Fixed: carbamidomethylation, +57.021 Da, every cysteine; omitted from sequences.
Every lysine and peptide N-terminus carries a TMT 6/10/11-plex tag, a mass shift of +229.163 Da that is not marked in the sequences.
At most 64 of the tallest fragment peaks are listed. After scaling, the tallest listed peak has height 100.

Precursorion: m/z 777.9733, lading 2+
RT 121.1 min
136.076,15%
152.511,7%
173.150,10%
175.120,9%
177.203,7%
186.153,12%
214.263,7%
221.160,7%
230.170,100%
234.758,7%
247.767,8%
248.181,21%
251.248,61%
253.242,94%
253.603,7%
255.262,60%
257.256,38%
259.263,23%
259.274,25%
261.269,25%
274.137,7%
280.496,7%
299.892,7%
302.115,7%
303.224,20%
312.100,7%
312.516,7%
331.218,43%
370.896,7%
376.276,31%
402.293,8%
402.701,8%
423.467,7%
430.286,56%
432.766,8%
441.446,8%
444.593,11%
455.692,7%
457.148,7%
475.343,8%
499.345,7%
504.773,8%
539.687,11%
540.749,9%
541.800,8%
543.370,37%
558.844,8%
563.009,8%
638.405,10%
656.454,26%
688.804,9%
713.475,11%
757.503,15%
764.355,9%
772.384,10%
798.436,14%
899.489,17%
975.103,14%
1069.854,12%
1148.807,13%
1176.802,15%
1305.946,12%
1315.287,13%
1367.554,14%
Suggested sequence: TVILTCYVK
Certainty: secure, 99%
Modified residues: only the fixed ones; Mass error: +4.1 ppm; Intensity explained: 36%; Bond coverage: 8 of 8; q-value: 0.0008
Interpreted peaks:
- 136.08: imm. Y
- 230.17: cleaved tag
- 303.22: a_1
- 331.22: b_1
- 376.28: y_1
- 402.29: a_2
- 430.29: b_2
- 475.34: y_2
- 543.37: b_3
- 638.41: y_3
- 656.45: b_4
- 757.50: b_5
- 798.44: y_4
- 899.49: y_5

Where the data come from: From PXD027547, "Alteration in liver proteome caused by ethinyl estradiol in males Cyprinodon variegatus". The sample comes from Cyprinodon variegatus. Experimental condition: run type: fraction series; material: liver; sex: male; TMT mix: 5 ethinyl estradiol 100 ng/L pools and 5 solvent control (DMSO) pools; time: 7 days exposure. The peptides result from digestion with trypsin. The instrument was LTQ Orbitrap Elite.